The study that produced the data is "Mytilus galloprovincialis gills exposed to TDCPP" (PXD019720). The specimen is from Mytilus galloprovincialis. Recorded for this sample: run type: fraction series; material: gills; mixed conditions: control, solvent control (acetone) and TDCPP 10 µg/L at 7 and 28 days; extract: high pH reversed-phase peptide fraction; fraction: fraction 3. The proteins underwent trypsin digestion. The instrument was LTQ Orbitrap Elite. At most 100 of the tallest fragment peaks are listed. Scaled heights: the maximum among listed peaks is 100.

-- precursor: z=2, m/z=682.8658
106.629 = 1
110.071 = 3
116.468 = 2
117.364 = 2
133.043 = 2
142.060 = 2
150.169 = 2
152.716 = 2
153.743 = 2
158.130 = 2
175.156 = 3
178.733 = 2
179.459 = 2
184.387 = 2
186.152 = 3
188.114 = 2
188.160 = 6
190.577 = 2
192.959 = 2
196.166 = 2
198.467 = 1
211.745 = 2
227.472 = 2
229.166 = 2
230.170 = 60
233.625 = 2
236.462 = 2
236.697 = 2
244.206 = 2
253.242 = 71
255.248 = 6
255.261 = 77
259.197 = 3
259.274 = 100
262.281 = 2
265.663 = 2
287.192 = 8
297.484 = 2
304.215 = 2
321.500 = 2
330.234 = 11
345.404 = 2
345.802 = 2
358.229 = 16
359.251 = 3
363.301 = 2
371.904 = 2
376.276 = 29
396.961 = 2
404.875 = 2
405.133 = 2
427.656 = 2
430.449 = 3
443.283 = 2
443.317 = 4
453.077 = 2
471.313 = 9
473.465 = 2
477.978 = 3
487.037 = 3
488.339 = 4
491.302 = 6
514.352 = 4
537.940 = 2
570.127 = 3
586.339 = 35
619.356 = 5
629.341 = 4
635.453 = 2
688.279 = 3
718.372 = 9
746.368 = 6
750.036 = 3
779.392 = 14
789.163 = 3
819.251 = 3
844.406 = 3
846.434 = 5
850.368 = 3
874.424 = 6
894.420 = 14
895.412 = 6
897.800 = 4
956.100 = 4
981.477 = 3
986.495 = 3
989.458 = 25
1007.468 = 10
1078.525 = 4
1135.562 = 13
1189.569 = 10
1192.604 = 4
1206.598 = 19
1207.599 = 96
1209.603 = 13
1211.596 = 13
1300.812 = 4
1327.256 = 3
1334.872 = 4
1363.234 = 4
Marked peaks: 376.28 is y1 +K(tmt); 491.30 is y2 +D; 619.36 is y3 +Q; 779.39 is y4 +C(cam); 894.42 is y5 +D; 287.19 is b1 +(tmt)-G; 358.23 is b2 +A; 471.31 is b3 +L; 586.34 is b4 +D; 746.37 is b5 +C(cam); 874.42 is b6 +Q; 989.46 is b7 +D; 359.25 is y1-NH3; 259.20 is a1; 330.23 is a2; 443.32 is a3; 718.37 is a5; 846.43 is a6; 133.04 is C(cam) immonium; 230.17 is cleaved tag
Match: (tmt)-GALDC(cam)QDK(tmt)
Chance of being right: 0.99
Other contenders: n/a
Mods: a TMT 6/10/11-plex tag on the N-terminus, carbamidomethylation on C5 and a TMT 6/10/11-plex tag on K8; Molecular formula: C51[13C]8H99N13[15N]2O19S; Theoretical neutral mass: 1363.7171 Da; Bond coverage: 7 of 7; Protein's organism: Mytilus galloprovincialis; Measured neutral mass: 1363.717 Da; Order taken from the database: none